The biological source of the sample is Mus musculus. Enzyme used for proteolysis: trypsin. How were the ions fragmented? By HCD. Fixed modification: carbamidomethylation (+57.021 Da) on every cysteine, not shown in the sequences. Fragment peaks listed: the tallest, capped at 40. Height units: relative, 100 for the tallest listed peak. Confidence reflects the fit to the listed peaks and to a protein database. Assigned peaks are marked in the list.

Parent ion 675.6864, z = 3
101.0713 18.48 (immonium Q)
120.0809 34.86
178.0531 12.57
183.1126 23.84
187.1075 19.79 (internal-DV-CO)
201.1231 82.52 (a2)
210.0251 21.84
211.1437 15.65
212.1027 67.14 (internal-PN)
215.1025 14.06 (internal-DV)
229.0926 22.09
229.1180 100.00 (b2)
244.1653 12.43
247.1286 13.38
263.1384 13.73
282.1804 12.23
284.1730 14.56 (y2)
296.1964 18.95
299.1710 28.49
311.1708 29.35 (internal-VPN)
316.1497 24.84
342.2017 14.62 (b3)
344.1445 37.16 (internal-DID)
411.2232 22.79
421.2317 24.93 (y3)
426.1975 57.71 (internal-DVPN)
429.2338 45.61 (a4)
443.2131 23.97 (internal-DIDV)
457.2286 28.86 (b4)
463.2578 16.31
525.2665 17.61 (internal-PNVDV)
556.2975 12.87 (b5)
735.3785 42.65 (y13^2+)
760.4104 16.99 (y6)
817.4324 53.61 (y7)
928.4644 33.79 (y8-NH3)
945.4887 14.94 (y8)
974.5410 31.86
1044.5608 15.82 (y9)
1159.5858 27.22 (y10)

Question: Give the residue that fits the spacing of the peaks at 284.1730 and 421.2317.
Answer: Spacing 137.0587 -> histidine (H), residue mass 137.0589.

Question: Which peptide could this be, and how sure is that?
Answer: LDIDVPNVDVQGPELHMK(+6.02) (almost certain)

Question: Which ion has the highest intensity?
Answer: m/z: 229.1180 | Ion: b2 | Description: the first 2 residues (LD), charge 1+

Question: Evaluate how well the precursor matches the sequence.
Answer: The error is +1.5 ppm, given a calculated m/z of 675.6854.

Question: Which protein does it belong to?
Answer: AHNAK nucleoprotein (Ahnak, E9Q616), residues 858 to 875.